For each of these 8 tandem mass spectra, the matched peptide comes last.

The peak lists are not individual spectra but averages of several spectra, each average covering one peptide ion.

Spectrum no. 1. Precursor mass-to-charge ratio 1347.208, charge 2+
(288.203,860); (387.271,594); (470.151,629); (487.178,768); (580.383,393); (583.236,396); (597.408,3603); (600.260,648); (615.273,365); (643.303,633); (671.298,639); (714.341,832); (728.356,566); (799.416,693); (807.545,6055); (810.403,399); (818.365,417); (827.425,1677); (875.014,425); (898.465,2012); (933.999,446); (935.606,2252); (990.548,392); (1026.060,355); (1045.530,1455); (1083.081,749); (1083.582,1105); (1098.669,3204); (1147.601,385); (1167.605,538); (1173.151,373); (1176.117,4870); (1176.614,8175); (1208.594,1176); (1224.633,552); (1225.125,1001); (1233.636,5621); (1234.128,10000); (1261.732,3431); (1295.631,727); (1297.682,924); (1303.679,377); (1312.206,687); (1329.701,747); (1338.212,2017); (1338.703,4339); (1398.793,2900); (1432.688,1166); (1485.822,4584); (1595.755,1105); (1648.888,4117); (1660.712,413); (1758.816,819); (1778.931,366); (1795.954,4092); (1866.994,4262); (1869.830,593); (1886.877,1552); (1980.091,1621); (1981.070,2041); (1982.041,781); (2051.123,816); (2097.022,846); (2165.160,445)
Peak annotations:
288.203 → y2
387.271 → y3
580.383 → y5-NH3
597.408 → y5
643.303 → b6
714.341 → b7
807.545 → y7
810.403 → b8-NH3
827.425 → b8
898.465 → b9
933.999 → y15(2+)
935.606 → y8
990.548 → y16(2+)
1026.060 → y17(2+)
1045.530 → b10
1083.081 → y18(2+)
1083.582 → y18(2+) iso1
1098.669 → y9
1147.601 → y19(2+)
1167.605 → y20-NH3(2+)
1176.117 → y20(2+)
1176.614 → y20(2+) iso1
1208.594 → b11
1224.633 → y21-H2O(2+)
1225.125 → y21-NH3(2+)
1233.636 → y21(2+)
1234.128 → y21(2+) iso1
1261.732 → y10
1295.631 → b12
1297.682 → y22(2+)
1338.212 → parent-H2O(2+)
1338.703 → parent-NH3(2+)
1398.793 → y11
1432.688 → b13
1485.822 → y12
1595.755 → b14
1648.888 → y13
1758.816 → b15
1778.931 → y14-NH3
1795.954 → y14
1866.994 → y15
1869.830 → b16-NH3
1886.877 → b16
1980.091 → y16
1981.070 → y16 iso1
1982.041 → y16 iso2
2051.123 → y17
2097.022 → b18
2165.160 → y18
Ranking:
1. VKN[Deamidated]GENALAFYSHYYQPLPLVLR - 0.98
Bonds covered: 19 of 22
From protein: Bifunctional aspartokinase/homoserine dehydrogenase 1 (thrA, P00561)
Taxon: Escherichia coli

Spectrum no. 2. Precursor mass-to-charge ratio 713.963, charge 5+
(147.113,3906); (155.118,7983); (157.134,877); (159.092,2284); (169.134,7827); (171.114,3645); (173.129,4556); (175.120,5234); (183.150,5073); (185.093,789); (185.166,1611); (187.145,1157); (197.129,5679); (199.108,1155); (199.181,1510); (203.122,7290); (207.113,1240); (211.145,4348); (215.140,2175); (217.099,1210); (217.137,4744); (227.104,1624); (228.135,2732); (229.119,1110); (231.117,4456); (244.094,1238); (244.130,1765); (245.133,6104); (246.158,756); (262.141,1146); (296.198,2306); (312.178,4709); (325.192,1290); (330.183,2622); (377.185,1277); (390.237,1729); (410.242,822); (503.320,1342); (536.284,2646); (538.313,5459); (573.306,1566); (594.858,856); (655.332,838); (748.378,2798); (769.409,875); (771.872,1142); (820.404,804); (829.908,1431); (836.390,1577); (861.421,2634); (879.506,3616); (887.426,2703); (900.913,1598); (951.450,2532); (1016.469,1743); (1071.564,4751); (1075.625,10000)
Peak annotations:
147.113 → y1
203.122 → a2
231.117 → b2
244.130 → y2-H2O
262.141 → y2
296.198 → internal PVV
312.178 → b3-H2O
330.183 → b3
377.185 → internal VNY
390.237 → y3
410.242 → internal PVVN
503.320 → y4
538.313 → y9(2+)
573.306 → internal PVVNY
594.858 → y10(2+)
655.332 → b6
820.404 → b15-H2O(2+)
879.506 → y7
951.450 → b17(2+)
1075.625 → y9
Ranking:
1. VMVTSHLGRPTEGEYN[Deamidated]EEFSLLPVVNYLKDK - 0.90
Bonds covered: 11 of 30
From protein: Phosphoglycerate kinase (pgk, P0A799)
Taxon: Escherichia coli

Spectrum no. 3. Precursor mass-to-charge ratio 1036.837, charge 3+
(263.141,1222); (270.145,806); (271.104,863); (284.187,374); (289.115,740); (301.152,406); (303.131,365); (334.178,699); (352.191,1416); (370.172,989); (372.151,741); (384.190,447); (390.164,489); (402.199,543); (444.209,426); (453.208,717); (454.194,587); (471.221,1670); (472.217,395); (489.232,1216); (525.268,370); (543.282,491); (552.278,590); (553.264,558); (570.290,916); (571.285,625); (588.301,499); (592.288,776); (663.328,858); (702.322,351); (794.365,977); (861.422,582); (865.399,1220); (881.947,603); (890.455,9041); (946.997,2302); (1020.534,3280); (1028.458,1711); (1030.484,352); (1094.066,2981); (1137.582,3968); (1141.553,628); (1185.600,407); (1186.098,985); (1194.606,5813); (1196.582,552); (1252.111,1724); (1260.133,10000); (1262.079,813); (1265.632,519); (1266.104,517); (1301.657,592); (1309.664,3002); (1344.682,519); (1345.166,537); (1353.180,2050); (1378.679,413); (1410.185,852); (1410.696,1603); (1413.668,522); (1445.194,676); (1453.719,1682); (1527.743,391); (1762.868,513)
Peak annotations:
270.145 → b3-H2O
571.285 → y10(2+)
592.288 → y5
663.328 → y6
702.322 → b7-H2O
794.365 → y7
865.399 → y8
881.947 → y16-NH3(2+)
890.455 → y16(2+)
946.997 → y17(2+)
1020.534 → y18(2+)
1028.458 → y9
1094.066 → y19(2+)
1137.582 → y20(2+)
1141.553 → y10
1186.098 → y21-H2O(2+)
1252.111 → y22-NH3(2+)
1345.166 → y24-NH3(2+)
1413.668 → y13
1762.868 → y16-NH3
Ranking:
1. VTSN[Deamidated]SVMN[Deamidated]SFFIPRLGSQIYAMAGMQTR - 0.90
Bonds covered: 12 of 27
From protein: Cytochrome bo(3) ubiquinol oxidase subunit 2 (cyoA, P0ABJ1)
Taxon: Escherichia coli

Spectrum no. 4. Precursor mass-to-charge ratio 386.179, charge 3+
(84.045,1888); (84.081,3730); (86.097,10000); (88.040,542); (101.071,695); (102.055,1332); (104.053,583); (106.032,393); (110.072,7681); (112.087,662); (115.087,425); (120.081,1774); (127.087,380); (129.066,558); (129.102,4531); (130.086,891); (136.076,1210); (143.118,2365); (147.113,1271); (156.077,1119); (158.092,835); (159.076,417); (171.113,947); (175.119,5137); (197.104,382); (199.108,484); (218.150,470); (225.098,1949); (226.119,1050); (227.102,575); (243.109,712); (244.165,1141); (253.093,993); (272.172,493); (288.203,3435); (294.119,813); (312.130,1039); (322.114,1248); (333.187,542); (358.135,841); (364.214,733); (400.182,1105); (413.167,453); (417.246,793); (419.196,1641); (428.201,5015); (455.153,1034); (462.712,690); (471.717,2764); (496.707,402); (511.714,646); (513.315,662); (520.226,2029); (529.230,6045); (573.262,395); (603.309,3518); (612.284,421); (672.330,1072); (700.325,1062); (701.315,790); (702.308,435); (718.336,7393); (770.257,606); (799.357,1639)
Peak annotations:
84.045 → immonium E-H2O
86.097 → immonium L/I
102.055 → immonium E
110.072 → immonium H
112.087 → immonium R-NH3
158.092 → y1-NH3
175.119 → y1
197.104 → internal SH-CO
225.098 → internal SH
253.093 → internal HN[Deamidated]
288.203 → y2
417.246 → y3
419.196 → y7-H2O(2+)
428.201 → y7(2+)
455.153 → internal N[Deamidated]SHN[Deamidated]
462.712 → y8-H2O(2+)
471.717 → y8(2+)
520.226 → y9-H2O(2+)
529.230 → y9(2+)
603.309 → y5
700.325 → y6-H2O
701.315 → y6-NH3
702.308 → y6-NH3 iso1
718.336 → y6
Ranking:
1. VN[Deamidated]SHN[Deamidated]GEELR - 0.99
Bonds covered: 8 of 9
From protein: Phosphoribosylformylglycinamidine synthase (purL, P15254)
Taxon: Escherichia coli

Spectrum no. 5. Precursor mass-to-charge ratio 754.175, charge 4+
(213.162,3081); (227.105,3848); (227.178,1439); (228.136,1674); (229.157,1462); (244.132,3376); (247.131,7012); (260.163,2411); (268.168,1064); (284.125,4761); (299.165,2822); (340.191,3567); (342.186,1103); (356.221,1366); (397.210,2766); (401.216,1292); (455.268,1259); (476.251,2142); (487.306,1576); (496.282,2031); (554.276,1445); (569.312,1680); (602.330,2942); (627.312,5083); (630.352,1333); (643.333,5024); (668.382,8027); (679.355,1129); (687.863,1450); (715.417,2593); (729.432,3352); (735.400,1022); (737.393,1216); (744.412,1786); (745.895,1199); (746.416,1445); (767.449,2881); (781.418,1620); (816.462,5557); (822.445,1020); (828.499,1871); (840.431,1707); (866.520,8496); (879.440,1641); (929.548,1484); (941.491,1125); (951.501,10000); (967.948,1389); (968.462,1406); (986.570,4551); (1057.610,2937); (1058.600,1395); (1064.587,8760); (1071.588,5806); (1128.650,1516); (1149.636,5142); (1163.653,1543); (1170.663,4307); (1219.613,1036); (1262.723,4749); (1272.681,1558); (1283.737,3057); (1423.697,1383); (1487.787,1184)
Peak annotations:
213.162 → b2
487.306 → y4
602.330 → y5
679.355 → b13-NH3(2+)
687.863 → b13(2+)
715.417 → y6
735.400 → b14-H2O(2+)
744.412 → b14(2+)
816.462 → y7
929.548 → y8
986.570 → y9
1057.610 → y10
1058.600 → y10 iso1
1128.650 → y11
1487.787 → b14
Ranking:
1. VLSEITSSLNKDSLVVSIAAGITLDQLAR - 0.90
Bonds covered: 11 of 28

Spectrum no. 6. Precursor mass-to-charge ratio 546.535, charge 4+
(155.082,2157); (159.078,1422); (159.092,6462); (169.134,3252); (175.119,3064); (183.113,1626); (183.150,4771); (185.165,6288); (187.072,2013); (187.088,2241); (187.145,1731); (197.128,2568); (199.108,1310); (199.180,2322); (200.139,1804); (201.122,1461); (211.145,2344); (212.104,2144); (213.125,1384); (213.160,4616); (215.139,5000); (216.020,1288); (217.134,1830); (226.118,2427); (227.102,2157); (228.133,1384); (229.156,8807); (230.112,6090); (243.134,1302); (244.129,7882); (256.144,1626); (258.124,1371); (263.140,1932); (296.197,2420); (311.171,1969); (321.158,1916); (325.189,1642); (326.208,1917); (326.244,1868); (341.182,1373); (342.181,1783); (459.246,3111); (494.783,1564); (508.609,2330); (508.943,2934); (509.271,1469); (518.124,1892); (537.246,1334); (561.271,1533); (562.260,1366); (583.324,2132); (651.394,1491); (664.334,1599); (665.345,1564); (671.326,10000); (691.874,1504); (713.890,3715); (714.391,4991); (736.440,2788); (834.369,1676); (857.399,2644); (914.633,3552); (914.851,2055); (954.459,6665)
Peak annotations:
159.092 → immonium W
175.119 → y1
185.165 → a2
212.104 → internal GTA-H2O
213.160 → b2
230.112 → internal GTA
326.244 → b3
459.246 → y3
562.260 → y8-NH3(2+)
671.326 → y5
857.399 → y6
954.459 → y7
Ranking:
1. VLLVQGTAFNWPWPDHFR - 0.90
Bonds covered: 7 of 17
From protein: Glutamate-pyruvate aminotransferase AlaA (alaA, P0A959)
Taxon: Escherichia coli

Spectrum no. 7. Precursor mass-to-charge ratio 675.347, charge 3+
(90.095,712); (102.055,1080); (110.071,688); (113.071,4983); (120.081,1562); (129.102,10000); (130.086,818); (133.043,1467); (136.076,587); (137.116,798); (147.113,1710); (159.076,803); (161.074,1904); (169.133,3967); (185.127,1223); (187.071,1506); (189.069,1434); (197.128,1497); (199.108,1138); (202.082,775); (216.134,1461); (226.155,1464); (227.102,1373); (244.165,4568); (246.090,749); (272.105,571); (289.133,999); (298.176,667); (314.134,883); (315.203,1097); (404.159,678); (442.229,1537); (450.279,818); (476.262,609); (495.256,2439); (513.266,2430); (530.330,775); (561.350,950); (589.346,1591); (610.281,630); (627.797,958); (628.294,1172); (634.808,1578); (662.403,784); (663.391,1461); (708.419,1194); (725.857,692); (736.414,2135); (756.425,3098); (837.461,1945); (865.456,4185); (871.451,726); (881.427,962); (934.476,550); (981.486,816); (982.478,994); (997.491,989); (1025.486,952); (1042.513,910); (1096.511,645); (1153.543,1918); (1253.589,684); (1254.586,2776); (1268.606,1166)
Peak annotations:
102.055 → immonium E
120.081 → immonium F
129.102 → a2
130.086 → y1-NH3
133.043 → immonium C(cam)
136.076 → immonium Y
147.113 → y1
298.176 → y3-NH3
314.134 → internal EPS
315.203 → y3
404.159 → internal C[Carbamidomethyl]KD
442.229 → internal EPSK
530.330 → y5
634.808 → b10(2+)
756.425 → y7
837.461 → a7
865.456 → b7
871.451 → y8
934.476 → y15(2+)
997.491 → a8
1025.486 → b8
1268.606 → b10
Ranking:
1. VGRELFYC[Carbamidomethyl]KDEPSKPAK - 0.95
Bonds covered: 8 of 16

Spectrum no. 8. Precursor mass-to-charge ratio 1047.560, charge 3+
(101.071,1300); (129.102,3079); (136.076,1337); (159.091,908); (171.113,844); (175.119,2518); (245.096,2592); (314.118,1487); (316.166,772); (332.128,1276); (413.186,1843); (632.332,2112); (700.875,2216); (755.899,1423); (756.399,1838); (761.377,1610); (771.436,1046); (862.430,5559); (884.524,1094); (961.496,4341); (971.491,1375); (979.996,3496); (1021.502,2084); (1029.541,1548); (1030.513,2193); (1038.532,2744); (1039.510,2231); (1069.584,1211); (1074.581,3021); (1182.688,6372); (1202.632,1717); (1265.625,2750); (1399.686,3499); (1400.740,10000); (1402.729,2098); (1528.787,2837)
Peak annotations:
101.071 → immonium Q
171.113 → internal GL
175.119 → y1
245.096 → internal PM[Oxidation]
314.118 → internal PM[Oxidation]S-H2O
316.166 → internal PFA
332.128 → internal PM[Oxidation]S
632.332 → y5
700.875 → y12(2+)
755.899 → y13-H2O(2+)
756.399 → y13-NH3(2+)
761.377 → y6
771.436 → b7
862.430 → y7
884.524 → b8
961.496 → y8
971.491 → y17-NH3(2+)
979.996 → y17(2+)
1074.581 → y9
1182.688 → b11
1202.632 → y10
1400.740 → y12
1528.787 → y13
Ranking:
1. VDIKPFAIQGLPM[Oxidation]SVQPTQLVTETLNER - 0.90
Bonds covered: 12 of 27
From protein: Chromosome partition protein MukB (mukB, P22523)
Taxon: Escherichia coli

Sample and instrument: Sample: Escherichia coli. Fragmentation type: HCD.